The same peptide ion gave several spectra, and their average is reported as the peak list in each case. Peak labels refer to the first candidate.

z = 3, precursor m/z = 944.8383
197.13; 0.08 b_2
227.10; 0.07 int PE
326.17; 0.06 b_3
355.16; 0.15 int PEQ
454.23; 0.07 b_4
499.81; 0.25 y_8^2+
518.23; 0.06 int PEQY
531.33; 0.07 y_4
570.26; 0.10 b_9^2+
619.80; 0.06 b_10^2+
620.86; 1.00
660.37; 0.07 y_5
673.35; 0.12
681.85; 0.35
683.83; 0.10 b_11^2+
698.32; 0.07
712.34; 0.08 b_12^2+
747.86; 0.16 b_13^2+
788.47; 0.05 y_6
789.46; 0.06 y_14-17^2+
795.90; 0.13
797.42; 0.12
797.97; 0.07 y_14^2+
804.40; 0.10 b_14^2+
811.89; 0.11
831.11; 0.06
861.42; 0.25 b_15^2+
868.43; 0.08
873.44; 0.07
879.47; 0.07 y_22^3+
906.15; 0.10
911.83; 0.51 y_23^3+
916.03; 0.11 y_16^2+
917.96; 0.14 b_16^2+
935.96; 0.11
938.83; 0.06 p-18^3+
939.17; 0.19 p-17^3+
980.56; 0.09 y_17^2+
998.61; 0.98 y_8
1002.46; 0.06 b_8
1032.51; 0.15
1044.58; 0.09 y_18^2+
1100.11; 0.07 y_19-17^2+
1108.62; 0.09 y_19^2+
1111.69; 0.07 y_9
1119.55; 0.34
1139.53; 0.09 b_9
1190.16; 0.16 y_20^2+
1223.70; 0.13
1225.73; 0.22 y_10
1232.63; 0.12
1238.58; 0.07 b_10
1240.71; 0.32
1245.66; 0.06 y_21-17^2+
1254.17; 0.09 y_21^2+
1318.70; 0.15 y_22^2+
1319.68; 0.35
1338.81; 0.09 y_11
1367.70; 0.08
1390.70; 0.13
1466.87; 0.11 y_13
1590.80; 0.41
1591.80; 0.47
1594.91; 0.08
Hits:
* VPEQYQQEHVQGAINIPLKEVKER (confidence 0.98)
Mods: none
Chemical formula: C125H202N36O39
Calculated monoisotopic mass: 2831.4930 Da
Intensity explained: 53%
Bond coverage: 19 of 23
Organism: Escherichia coli
Order not shown by the fragments: P17-L18, V21-R24

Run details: The biological material was derived from Escherichia coli. Fragmentation method: HCD.